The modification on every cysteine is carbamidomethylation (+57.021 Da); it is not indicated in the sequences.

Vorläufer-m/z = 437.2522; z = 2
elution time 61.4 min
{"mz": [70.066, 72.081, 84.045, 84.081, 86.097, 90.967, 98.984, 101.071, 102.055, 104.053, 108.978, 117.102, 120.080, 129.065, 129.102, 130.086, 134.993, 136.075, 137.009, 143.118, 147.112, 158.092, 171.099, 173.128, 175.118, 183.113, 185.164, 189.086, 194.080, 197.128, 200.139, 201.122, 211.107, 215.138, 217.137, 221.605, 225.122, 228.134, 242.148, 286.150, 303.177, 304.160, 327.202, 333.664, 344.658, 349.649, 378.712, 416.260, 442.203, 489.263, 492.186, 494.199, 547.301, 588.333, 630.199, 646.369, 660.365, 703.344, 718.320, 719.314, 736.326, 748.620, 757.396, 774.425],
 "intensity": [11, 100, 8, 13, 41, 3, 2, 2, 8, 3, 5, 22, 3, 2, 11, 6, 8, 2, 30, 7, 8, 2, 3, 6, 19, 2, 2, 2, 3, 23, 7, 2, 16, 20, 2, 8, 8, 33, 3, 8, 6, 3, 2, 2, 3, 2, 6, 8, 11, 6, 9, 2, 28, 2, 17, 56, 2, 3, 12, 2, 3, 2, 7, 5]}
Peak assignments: {"175.118": "y1", "303.177": "y2", "416.260": "y3", "547.301": "y4", "646.369": "y5", "774.425": "y6", "228.134": "b2", "327.202": "b3", "158.092": "y1-NH3", "286.150": "y2-NH3", "757.396": "y6-NH3", "211.107": "b2-NH3", "200.139": "a2", "242.148": "internal LQ", "72.081": "Imm-V", "84.045": "Imm-Q-NH3", "86.097": "Imm-L/I", "101.071": "Imm-Q", "104.053": "Imm-M"}
Assignment: VQVMLQR (confidence 99%)
Modified residues: none | Molecular formula: C37H68N12O10S | Mass error: -0.4 ppm | Cleavages seen: 6 of 6 | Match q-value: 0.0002 | Measured neutral mass: 872.490 Da

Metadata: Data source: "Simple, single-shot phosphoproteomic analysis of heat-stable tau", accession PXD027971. Organisms in this study: Macaca mulatta and Rattus norvegicus. Sample details: material: dorsolateral prefrontal cortex; time: 7 years of age; age group: young; extract: heat-stable fraction, total lysate (unenriched). Protein digestion was performed with trypsin. The mass spectrometer used for acquisition was Q Exactive.